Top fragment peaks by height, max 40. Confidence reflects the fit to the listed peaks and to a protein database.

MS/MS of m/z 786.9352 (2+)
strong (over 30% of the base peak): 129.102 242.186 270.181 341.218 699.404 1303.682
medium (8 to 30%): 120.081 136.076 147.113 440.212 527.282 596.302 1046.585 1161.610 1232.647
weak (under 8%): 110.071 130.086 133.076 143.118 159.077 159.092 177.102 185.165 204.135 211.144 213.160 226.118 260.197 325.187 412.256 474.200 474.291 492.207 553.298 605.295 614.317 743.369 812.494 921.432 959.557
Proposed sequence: (cam)-VIAADSFIPQVDIK
P(correct): 0.70
Close rivals: none in contention
Annotation: F immonium (120.08), a1 (129.10), y1-NH3 (130.09), y1 (147.11), int. IP (211.14), int. PQ (226.12), a2 (242.19), y2 (260.20), b2 (270.18), int. PQV (325.19), b3 (341.22), b4 (412.26), int. PQVD (440.21), y4 (474.29), b5 (527.28), int. PQVDI (553.30), b6-H2O (596.30), b6 (614.32), y6 (699.40), b7-H2O (743.37), y7 (812.49), y8 (959.56), y9 (1046.59), y10 (1161.61), y11 (1232.65), y12 (1303.68)

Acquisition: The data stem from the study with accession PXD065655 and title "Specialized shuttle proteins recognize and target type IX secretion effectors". Species: Flavobacterium johnsoniae. Cells cross-linked with DSSO, lysed in DDM, anti-GFP agarose pull-down, short SDS-PAGE stacking, in-gel trypsin digest; nanoLC C18 50 cm, Q Exactive Plus, data-dependent top-10 HCD, label-free quantification. Sample details: strain: CJ1827 (streptomycin-resistant derivative of ATCC 17061); material: cell lysate; medium: Casitone Yeast Extract (CYE); extract: anti-GFP co-immunoprecipitation after DSSO cross-linking. Proteins were subjected to digestion with trypsin. Tandem mass spectra were obtained on Q Exactive Plus. Processing: isotope clusters collapsed and converted to charge 1; other peaks left as measured.